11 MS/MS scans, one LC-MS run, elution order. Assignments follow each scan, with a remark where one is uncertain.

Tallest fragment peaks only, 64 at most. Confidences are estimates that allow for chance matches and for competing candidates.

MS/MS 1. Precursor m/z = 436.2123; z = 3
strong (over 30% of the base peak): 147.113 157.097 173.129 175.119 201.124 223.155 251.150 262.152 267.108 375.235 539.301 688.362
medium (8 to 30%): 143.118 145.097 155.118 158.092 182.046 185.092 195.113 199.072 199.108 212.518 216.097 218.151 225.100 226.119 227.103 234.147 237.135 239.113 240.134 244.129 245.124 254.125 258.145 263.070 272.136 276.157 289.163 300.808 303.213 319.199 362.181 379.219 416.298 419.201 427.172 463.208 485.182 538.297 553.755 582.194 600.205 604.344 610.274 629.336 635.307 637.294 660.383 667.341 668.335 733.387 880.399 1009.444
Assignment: LSPEDKETMEK
Reliability: very high
Next best: n/a
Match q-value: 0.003; Neutral mass: 1305.615 Da; Order not shown by the fragments: L1-S2, D5-K6, E7-M9
Matched peaks: y1 at 147.113, a2 at 173.129, b2 at 201.124, y2-18 at 258.145, y2 at 276.157, y9(2+) at 553.755, y5 at 637.294, y7 at 880.399, y8 at 1009.444

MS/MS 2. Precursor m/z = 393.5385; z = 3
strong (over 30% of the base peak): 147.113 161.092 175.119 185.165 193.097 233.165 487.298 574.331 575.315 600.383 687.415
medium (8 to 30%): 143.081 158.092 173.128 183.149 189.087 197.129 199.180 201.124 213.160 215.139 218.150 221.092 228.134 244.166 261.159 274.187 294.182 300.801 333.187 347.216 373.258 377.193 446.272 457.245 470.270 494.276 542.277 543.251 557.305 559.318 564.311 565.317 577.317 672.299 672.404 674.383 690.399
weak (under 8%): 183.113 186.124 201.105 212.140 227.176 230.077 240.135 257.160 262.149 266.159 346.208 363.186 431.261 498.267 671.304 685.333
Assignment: HKVEPMYFK
Reliability: high
Next best: n/a
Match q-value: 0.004; Neutral mass: 1177.594 Da; Order not shown by the fragments: H1-K2, V3-E4, P5-M6
Matched peaks: y1 at 147.113, b2 at 266.159, y2 at 294.182, b3-18 at 347.216, y3 at 457.245, b4 at 494.276, y5 at 685.333

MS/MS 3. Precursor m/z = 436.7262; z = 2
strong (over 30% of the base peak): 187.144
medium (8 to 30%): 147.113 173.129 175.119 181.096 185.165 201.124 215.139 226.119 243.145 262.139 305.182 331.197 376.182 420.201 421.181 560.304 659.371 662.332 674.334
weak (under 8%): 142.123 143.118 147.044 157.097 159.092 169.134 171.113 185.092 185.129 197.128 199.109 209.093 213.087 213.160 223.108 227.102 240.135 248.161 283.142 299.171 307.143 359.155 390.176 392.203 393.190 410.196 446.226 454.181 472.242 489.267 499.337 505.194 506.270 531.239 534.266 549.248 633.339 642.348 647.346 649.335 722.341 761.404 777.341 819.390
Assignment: GGLAGPDGTK
Reliability: moderate
Next best: GQIGPTGDK [very low]
The fragments do not clearly separate these candidates.
Neutral mass: 871.438 Da
Matched peaks, assuming the first: y1 at 147.113, y2 at 248.161, b4 at 299.171, y3 at 305.182

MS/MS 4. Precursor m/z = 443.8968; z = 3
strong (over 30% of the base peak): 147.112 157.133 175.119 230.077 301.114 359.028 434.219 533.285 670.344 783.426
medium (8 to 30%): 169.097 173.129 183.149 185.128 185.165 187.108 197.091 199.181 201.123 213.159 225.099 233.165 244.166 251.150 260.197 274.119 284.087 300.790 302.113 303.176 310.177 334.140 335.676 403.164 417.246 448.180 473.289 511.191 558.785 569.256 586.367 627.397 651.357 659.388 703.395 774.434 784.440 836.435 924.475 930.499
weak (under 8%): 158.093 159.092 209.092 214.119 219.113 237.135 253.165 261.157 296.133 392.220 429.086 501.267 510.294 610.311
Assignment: VNDAFLHVMQR
Reliability: very high
Next best: n/a
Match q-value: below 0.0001; Neutral mass: 1328.669 Da; Order not shown by the fragments: V1-N2
Matched peaks: y1-17 at 158.093, y1 at 175.119, b2-17 at 197.091, b2 at 214.119, int(NDA) at 301.114, y2 at 303.176, int(DAF) at 334.140, y5(2+) at 335.676, y6(2+) at 392.220, y3 at 434.219, int(NDAF) at 448.180, y8(2+) at 501.267, y4 at 533.285, y9(2+) at 558.785, y5 at 670.344, y6 at 783.426, y7 at 930.499

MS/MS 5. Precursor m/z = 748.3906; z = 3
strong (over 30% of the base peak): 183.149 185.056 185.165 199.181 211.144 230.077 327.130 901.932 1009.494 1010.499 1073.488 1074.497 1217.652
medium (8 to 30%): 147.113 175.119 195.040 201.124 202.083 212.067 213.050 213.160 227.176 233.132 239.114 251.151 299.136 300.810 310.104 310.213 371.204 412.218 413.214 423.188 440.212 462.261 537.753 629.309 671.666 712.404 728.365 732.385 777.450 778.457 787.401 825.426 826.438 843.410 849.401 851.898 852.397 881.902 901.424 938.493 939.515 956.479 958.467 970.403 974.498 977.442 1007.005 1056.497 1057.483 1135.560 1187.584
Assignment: HTHPVLYLFYEDIKENPK
Reliability: low
Next best: NFSVNLYKVTGQFPWSSLR [very low]
The fragments do not clearly separate these candidates.
Neutral mass: 2242.150 Da
Matched peaks, assuming the first: y1 at 147.113, b2 at 239.114, y7-17 at 826.438, y9 at 1135.560
Another precursor seems to contribute: DNPLVNYTHLPTEIM(+15.99)DHSK (3+), giving b2 at 230.077, b3 at 327.130, y3 at 371.204, b4 at 440.212, y9 at 1073.488

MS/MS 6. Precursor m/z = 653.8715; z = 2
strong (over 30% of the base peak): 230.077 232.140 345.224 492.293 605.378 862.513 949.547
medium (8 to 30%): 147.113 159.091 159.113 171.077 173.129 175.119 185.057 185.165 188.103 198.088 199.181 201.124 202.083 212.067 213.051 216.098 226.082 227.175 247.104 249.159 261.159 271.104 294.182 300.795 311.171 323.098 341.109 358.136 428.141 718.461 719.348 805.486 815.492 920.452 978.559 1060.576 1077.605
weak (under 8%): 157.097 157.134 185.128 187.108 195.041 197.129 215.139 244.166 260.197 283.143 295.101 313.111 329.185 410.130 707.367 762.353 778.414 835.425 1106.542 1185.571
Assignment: NTLYLQLNSLK
Reliability: high
Next best: n/a
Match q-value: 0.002; Neutral mass: 1305.728 Da; Order not shown by the fragments: N1-T2, L5-S9
Matched peaks: y1 at 147.113, a2 at 188.103, b2-18 at 198.088, b2 at 216.098, y2 at 260.197, b3-18 at 311.171, b3 at 329.185, y7 at 815.492, y8 at 978.559
Another precursor seems to contribute: DNQSGSLLFIGR (2+), giving y1 at 175.119, b2 at 230.077, y2 at 232.140, y3 at 345.224, b3 at 358.136, y4 at 492.293, y5 at 605.378, y6 at 718.461, y8 at 862.513, y9 at 949.547, y10 at 1077.605

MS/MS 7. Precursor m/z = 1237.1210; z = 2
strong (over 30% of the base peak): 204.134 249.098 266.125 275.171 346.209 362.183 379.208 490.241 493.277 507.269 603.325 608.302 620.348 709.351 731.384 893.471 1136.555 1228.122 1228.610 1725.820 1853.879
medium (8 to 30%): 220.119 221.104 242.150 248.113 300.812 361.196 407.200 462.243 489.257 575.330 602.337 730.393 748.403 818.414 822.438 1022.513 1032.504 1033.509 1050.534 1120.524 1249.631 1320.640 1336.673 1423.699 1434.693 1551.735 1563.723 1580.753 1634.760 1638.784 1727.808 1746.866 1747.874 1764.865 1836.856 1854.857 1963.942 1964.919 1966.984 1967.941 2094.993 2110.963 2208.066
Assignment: QHLQIQSSQSSLNEAITDFAAGK
Reliability: very high
Next best: n/a
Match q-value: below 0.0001; Neutral mass: 2472.227 Da; Order not shown by the fragments: Q1-H2, G22-K23
Matched peaks: y2 at 204.134, int(LQ) at 242.150, b2-18 at 248.113, b2-17 at 249.098, b2 at 266.125, y3 at 275.171, y4 at 346.209, b3-18 at 361.196, b3-17 at 362.183, b3 at 379.208, b4-18 at 489.257, b4-17 at 490.241, y5 at 493.277, b4 at 507.269, b5-18 at 602.337, b5-17 at 603.325, y6 at 608.302, b5 at 620.348, y7 at 709.351, b6-18 at 730.393, b6-17 at 731.384, b6 at 748.403, b7-17 at 818.414, y8 at 822.438, y9 at 893.471, y10 at 1022.513, b9-18 at 1032.504, b9-17 at 1033.509, b9 at 1050.534, b10-17 at 1120.524, y11 at 1136.555, parent-18(2+) at 1228.122, parent-17(2+) at 1228.610, y12 at 1249.631, b12-17 at 1320.640, y13 at 1336.673, y14 at 1423.699, b13-17 at 1434.693, y15 at 1551.735, b14-17 at 1563.723, b14 at 1580.753, b15-17 at 1634.760, y16 at 1638.784, y17 at 1725.820, b16-18 at 1746.866, b16-17 at 1747.874, b16 at 1764.865, y18-17 at 1836.856, y18 at 1853.879, b18-17 at 1963.942, y19 at 1966.984, y20 at 2094.993, b19-17 at 2110.963

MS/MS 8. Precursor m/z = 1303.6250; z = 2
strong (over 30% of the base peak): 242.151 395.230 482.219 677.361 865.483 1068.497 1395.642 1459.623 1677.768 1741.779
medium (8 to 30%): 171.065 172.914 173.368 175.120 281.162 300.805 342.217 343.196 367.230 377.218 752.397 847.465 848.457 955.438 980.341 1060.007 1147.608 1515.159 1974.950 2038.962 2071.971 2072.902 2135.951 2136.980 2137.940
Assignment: LQTQPPSLPGQPPM(+15.99)YSGTIDC(+57.02)FR
Reliability: high
Next best: n/a
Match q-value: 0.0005; Neutral mass: 2605.235 Da; Order not shown by the fragments: L1-Q2, P6-S7, P9-Q11, P12-Y15, S16-D20, C21-F22
Matched peaks: y1 at 175.120, b2 at 242.151, b3 at 343.196, int(PPSL) at 395.230, y3 at 482.219, b7 at 752.397, b8-18 at 847.465, b8-17 at 848.457, b8 at 865.483, y8 at 955.438, y19(2+) at 1068.497, b11 at 1147.608, y12-64 at 1395.642, y12 at 1459.623, y15-64 at 1677.768, y15 at 1741.779, y18-64 at 1974.950, y18 at 2038.962, y19 at 2135.951

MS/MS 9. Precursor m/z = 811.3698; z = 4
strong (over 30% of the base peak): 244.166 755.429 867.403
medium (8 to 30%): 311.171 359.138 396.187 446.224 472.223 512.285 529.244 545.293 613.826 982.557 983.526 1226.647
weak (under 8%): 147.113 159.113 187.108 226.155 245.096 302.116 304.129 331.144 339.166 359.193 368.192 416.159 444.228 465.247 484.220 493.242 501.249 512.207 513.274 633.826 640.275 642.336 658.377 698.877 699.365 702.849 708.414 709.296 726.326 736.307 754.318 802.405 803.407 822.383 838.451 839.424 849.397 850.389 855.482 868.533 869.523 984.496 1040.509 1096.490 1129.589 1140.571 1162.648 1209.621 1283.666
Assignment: SSFIC(+57.02)NTLQPGC(+57.02)NSVC(+57.02)YDHFFPISHVR
Reliability: low
Next best: n/a
Neutral mass: 3241.450 Da
Matched peaks: b3-18 at 304.129, y6 at 708.414, b6 at 709.296, y7-17 at 838.451, y7 at 855.482, y18(2+) at 1096.490

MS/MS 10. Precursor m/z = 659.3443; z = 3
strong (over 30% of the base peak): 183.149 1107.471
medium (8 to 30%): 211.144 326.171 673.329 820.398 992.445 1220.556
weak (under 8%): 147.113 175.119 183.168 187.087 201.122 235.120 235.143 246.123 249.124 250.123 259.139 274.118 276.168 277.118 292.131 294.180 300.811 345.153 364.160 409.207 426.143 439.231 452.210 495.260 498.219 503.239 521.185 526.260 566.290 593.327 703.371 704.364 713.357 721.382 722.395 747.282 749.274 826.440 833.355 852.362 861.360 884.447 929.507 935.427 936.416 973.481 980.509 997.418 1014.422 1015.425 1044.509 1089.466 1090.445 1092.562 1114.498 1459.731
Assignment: FEIKPSINYYQLADFK
Reliability: high
Next best: n/a
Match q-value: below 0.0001; Neutral mass: 1975.011 Da; Order not shown by the fragments: F1-E2, I3-N8, L12-A13
Matched peaks: y1 at 147.113, a2 at 249.124, y2-18 at 276.168, b2 at 277.118, y2 at 294.180, y3 at 409.207, y5 at 593.327, y6-18 at 703.371, y6-17 at 704.364, y6 at 721.382, y7 at 884.447, b8 at 929.507, b9 at 1092.562
Another precursor seems to contribute: SWAM(+15.99)LFASGGFK (2+), giving b2 at 274.118, b3 at 345.153, y6 at 566.290, y7 at 713.357, y8 at 826.440, y9 at 973.481, y10 at 1044.509

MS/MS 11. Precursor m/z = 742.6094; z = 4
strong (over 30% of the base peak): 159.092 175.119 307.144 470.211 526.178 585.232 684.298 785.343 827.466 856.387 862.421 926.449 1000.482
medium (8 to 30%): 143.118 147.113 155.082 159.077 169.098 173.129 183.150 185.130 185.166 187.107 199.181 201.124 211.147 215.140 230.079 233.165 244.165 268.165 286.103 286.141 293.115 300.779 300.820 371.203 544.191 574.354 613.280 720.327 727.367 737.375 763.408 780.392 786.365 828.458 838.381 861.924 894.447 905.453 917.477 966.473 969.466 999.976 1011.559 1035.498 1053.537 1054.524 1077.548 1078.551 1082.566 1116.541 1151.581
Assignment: RVDAYDRPELSLGSYEFLATVDYC(+57.02)K
Reliability: very high
Next best: n/a
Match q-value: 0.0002; Neutral mass: 2966.408 Da; Order not shown by the fragments: R1-D3, A4-D6, R7-S14
Matched peaks: y1 at 147.113, int(VDA) at 286.141, y4(2+) at 293.115, y2 at 307.144, b3 at 371.203, y3 at 470.211, y4 at 585.232, y5 at 684.298, b6 at 720.327, b14(2+) at 780.392, y6 at 785.343, y7-18 at 838.381, y7 at 856.387, b15(2+) at 861.924, b15(2+) 13C at 862.421, b16(2+) at 926.449, y8 at 969.466, b17(2+) at 999.976, b17(2+) 13C at 1000.482, y9 at 1116.541

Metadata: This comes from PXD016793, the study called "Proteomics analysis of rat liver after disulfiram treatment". The sample was taken from Rattus norvegicus. The sample: strain: Sprague-Dawley; material: liver; treatment: none (standard diet alone); dose: 0 mg/kg body weight; medium: standard diet; time: 12 weeks. enzyme=trypsin. Data were collected with HCD fragmentation on Q Exactive.